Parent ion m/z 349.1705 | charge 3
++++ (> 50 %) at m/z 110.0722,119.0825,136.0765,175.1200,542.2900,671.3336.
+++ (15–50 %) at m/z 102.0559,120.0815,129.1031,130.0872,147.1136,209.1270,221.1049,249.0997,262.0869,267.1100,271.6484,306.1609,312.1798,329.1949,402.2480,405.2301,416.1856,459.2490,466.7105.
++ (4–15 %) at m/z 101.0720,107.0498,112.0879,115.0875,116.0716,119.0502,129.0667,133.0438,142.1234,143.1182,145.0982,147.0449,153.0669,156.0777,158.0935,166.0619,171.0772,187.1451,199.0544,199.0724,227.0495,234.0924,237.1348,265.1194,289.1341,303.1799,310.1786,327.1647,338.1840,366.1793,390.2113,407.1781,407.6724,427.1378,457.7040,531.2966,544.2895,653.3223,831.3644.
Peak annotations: 110.0722 = H immonium | 175.1200 = y1 | 542.2900 = y4 | 671.3336 = y5 | 405.2301 = y3 | 306.1609 = y2 | 271.6484 = y4²⁺ | 416.1856 = y6²⁺ | 262.0869 = TC(cam) internal | 249.0997 = EH-H2O internal | 102.0559 = E immonium | 267.1100 = EH internal | 466.7105 = y7²⁺ | 831.3644 = y6 | 158.0935 = y1-NH3 | 133.0438 = C(cam) immonium | 234.0924 = TC(cam)-CO internal | 366.1793 = EHV internal | 407.6724 = y6-NH3²⁺ | 112.0879 = R-NH3 immonium | 187.1451 = a2 | 653.3223 = y5-H2O | 237.1348 = HV internal | 327.1647 = y5-H2O²⁺ | 457.7040 = y7-H2O²⁺ | 289.1341 = y2-NH3 | 407.1781 = y6-H2O²⁺
Peptide call: ITC(cam)EHVMR - 99%
Formula: C42H72N14O13S2; Mass error: +5.0 ppm; Cleavages seen: 7 of 7; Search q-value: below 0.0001; Precursor neutral mass: 1044.490 Da; Residues whose order the peaks leave open: none

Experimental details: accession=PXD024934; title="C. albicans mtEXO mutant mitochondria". The sample material stems from Candida albicans. Conditions of this sample: material: isolated mitochondria; extract: FASP trypsin digest. The proteins underwent trypsin digestion. Instrument used: LTQ Orbitrap Elite. Fragmentation used: HCD.